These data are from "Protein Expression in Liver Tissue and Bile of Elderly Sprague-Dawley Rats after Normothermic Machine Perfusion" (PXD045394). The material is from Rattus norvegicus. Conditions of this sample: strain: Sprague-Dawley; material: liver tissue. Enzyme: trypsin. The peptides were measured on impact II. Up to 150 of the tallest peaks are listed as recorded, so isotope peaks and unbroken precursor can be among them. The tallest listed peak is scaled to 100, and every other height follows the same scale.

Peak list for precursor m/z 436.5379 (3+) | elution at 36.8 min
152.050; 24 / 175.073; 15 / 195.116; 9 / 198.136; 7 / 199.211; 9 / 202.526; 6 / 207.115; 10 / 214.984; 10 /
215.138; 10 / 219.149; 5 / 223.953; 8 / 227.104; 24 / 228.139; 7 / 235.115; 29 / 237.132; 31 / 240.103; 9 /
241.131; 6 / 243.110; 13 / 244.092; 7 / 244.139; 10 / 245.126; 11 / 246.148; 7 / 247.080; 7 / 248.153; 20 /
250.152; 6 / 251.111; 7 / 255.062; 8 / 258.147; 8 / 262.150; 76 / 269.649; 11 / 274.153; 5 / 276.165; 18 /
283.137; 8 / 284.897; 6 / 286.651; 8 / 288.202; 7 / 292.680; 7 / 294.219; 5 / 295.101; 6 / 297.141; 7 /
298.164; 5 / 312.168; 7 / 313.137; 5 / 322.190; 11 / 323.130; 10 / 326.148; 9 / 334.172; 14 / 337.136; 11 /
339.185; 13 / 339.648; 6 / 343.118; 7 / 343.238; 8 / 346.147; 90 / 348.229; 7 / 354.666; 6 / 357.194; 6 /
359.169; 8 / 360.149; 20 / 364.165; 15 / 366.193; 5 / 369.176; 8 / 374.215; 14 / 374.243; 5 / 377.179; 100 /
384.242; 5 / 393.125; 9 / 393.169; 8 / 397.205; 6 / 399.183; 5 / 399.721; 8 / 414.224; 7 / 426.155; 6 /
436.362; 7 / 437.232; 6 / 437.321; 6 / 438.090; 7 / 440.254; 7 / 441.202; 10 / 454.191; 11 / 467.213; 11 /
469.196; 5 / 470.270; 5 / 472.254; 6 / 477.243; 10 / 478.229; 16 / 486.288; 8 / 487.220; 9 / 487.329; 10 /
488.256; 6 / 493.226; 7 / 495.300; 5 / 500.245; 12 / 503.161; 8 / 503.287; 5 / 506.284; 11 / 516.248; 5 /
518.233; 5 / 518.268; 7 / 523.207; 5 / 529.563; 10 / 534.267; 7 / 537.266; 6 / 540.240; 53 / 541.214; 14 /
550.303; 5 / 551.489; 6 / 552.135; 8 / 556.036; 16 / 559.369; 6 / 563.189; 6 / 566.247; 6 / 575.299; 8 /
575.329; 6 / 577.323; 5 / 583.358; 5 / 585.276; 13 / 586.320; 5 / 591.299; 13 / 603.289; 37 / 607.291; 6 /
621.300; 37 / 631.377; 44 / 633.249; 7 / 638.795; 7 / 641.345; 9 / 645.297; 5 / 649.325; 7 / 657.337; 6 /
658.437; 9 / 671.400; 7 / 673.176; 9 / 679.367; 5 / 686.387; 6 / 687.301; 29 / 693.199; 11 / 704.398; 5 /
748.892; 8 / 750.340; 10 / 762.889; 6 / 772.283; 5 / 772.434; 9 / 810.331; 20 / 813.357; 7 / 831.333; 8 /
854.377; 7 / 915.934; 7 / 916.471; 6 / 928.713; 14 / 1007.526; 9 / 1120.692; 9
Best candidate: HPELGSFYDSR (99%)
Molecular formula: C58H82N16O19; Theoretical neutral mass: 1306.5942 Da; Mass error: -1.8 ppm; Share of listed intensity explained: 33%; Bond coverage: 8 of 10; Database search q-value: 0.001; Precursor neutral mass: 1306.592 Da; Residues the ladder does not order: H1-P2, S10-R11
Assignments:
| m/z | ion |
|---|---|
| 262.150 | y2 |
| 377.179 | y3 |
| 540.240 | y4 |
| 687.301 | y5 |
| 235.115 | b2 |
| 364.165 | b3 |
| 477.243 | b4 |
| 534.267 | b5 |
| 621.300 | b6 |
| 244.139 | y2-H2O |
| 245.126 | y2-NH3 |
| 359.169 | y3-H2O |
| 360.149 | y3-NH3 |
| 523.207 | y4-NH3 |
| 813.357 | y7-H2O |
| 346.147 | b3-H2O |
| 516.248 | b5-H2O |
| 603.289 | b6-H2O |
| 258.147 | internal-LGS |
| 397.205 | internal-PELG |